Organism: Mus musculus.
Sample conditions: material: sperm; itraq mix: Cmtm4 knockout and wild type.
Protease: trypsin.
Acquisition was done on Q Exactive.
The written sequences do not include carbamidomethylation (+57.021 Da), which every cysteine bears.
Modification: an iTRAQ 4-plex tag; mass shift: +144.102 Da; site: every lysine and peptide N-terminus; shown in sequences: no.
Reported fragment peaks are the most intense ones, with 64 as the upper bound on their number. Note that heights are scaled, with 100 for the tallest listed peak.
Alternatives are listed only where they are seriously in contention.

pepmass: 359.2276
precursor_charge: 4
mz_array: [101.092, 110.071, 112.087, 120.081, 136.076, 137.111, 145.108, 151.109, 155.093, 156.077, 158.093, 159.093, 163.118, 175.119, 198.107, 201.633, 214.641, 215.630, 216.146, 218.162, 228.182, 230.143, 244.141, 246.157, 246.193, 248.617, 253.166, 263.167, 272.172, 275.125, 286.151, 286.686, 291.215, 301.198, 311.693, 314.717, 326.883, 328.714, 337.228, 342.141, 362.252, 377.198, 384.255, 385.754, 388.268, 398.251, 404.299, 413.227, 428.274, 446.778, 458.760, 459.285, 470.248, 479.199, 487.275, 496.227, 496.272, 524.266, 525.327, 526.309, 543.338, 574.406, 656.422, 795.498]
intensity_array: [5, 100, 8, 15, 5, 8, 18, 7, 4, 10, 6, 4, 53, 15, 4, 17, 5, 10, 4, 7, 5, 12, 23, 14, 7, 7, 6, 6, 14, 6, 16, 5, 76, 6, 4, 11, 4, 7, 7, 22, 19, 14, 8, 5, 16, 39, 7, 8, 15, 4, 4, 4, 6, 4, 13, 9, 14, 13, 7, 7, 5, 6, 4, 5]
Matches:
* RELLRPPHK | confident
Modifications: only the fixed ones; Precursor mass error: -4.0 ppm; Matched intensity: 44%; From protein: Stabilizer of axonemal microtubules 1 (Saxo1, B1AXP3); Protein positions: 153-161; Measured neutral mass: 1432.881 Da
Peak labels: [(291.215, "y1 +K"), (428.274, "y2 +H"), (214.641, "y2 2+"), (525.327, "y3 +P"), (263.167, "y3 2+"), (311.693, "y4 2+ +P"), (151.109, "b1 2+ +R"), (215.630, "b2 2+ +E"), (543.338, "b3 +L"), (272.172, "b3 2+"), (656.422, "b4 +L"), (328.714, "b4 2+"), (413.227, "b2-NH3"), (526.309, "b3-NH3"), (795.498, "b5-NH3"), (398.251, "b5-NH3 2+"), (446.778, "b6-NH3 2+"), (110.071, "immonium H"), (112.087, "immonium R-NH3"), (145.108, "tag ion")]